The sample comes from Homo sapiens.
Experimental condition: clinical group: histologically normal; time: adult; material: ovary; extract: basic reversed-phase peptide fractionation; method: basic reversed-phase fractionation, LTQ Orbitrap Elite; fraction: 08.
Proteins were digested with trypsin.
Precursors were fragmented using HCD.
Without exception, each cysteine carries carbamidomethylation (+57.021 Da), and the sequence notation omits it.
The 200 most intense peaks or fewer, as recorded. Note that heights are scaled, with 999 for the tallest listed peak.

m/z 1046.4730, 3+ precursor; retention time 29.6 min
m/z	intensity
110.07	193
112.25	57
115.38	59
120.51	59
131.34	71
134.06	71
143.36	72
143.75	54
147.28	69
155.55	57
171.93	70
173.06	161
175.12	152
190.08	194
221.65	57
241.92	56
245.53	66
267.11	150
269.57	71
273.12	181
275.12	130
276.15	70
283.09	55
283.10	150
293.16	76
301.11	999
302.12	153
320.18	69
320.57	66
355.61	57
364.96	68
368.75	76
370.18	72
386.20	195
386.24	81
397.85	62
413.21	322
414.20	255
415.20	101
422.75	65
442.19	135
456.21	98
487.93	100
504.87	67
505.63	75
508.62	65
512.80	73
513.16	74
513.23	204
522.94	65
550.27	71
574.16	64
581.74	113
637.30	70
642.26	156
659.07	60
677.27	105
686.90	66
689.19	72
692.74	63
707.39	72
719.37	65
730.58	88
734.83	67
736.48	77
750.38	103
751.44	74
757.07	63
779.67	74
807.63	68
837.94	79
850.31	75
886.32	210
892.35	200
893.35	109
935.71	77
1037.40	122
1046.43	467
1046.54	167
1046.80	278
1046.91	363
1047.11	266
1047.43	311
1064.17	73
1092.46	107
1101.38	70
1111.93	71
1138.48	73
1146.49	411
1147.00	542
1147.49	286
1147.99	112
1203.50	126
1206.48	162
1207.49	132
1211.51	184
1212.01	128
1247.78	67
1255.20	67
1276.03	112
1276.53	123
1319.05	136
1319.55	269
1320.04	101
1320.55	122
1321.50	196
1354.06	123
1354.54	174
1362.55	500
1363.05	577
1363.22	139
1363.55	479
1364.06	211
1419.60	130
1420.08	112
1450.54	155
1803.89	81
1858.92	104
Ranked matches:
1. N[Deamidated]GQISSEEPKQEEEREQGSDEISHHEK: 0.85
Modifications: deamidation on N1
Chemical formula: C126H197N39O55
Theoretical neutral mass: 3136.3817 Da
Error: +4.9 ppm
Intensity explained: 18%
Cleavages seen: 8 of 26
Measured neutral mass: 3136.397 Da
Assigned peaks:
* 110.07 = immonium H
* 173.06 = b2
* 273.12 = a3
* 276.15 = y2
* 283.10 = b3-18
* 301.11 = b3
* 302.12 = b3 M+1
* 386.20 = a4
* 413.21 = y3
* 414.20 = b4
* 415.20 = b4 M+1
* 550.27 = y4
* 637.30 = y5
* 750.38 = y6